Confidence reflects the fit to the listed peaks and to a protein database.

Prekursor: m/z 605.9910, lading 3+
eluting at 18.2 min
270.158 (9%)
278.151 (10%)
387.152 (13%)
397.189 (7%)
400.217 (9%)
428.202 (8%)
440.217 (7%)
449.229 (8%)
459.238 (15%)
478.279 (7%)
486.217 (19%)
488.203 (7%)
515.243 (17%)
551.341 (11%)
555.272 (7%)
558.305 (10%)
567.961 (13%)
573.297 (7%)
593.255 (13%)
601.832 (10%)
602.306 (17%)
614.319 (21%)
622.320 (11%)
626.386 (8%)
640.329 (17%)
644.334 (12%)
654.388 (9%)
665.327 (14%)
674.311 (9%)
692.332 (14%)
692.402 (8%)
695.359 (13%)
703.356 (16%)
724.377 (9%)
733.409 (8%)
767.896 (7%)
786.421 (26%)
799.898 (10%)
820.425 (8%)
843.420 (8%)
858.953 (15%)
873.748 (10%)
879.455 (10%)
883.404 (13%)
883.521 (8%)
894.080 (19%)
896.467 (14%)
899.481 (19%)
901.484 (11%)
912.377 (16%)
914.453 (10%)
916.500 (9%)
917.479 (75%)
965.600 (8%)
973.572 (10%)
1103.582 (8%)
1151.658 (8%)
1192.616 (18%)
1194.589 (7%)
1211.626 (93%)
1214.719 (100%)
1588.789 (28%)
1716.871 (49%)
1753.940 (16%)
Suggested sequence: VKGDVDVSVPKVEGEMK [confident]
PTMs: none; Calculated mass: 1814.9448 Da; Bond coverage: 10 of 16; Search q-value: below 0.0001; From protein: Neuroblast differentiation-associated protein AHNAK (AHNAK, Q09666); Location: 1209-1225; Taxon: Homo sapiens
Peaks accounted for: [(278.15, "y2"), (593.26, "y5"), (692.33, "y6"), (820.43, "y7"), (917.48, "y8"), (459.24, "y8(2+)"), (1103.58, "y10"), (601.83, "y11(2+)"), (1588.79, "y15"), (1716.87, "y16"), (858.95, "y16(2+)"), (400.22, "b4"), (614.32, "b6"), (899.48, "b9"), (674.31, "y6-H2O"), (695.36, "b7-H2O"), (387.15, "int GDVD"), (640.33, "int PKVEGE")]

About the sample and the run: This one is from Homo sapiens. Proteins were cut into peptides with trypsin. Tandem mass spectra were obtained on maXis.